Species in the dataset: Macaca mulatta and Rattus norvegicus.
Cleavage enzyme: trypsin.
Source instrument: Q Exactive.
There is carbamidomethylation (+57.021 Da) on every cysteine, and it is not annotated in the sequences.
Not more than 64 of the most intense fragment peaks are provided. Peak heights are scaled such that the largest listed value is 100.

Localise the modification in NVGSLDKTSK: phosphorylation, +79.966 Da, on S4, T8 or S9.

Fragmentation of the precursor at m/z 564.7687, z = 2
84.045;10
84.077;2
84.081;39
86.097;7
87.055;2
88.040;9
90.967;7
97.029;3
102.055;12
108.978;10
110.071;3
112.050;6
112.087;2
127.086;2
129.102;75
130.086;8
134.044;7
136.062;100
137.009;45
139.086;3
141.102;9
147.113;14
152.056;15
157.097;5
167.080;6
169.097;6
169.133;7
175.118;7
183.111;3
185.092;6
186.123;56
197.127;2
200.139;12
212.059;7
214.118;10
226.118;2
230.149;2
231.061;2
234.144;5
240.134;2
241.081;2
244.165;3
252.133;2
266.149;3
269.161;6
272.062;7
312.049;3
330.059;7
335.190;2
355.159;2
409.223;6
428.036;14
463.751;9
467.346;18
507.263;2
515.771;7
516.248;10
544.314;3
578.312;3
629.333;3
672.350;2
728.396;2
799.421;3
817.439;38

y3+ at 335.190 and y5+ at 578.312: consistent with S4, not with T8. Agreement with y2+ at 234.144, y3+ at 335.190 and y5+ at 578.312 is found for S4 but not for S9. NVGS[Phospho]LDKTSK, modified at S4.

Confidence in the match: 0.99
Peak assignments: 84.081 immonium K-NH3; 86.097 immonium L/I; 87.055 a1+; 88.040 immonium D; 129.102 y1-H2O+; 130.086 y1-NH3+; 147.113 y1+; 186.123 a2+; 214.118 b2+; 234.144 y2+; 335.190 y3+; 409.223 y8-H3PO4++; 578.312 y5+; 817.439 y8-H3PO4+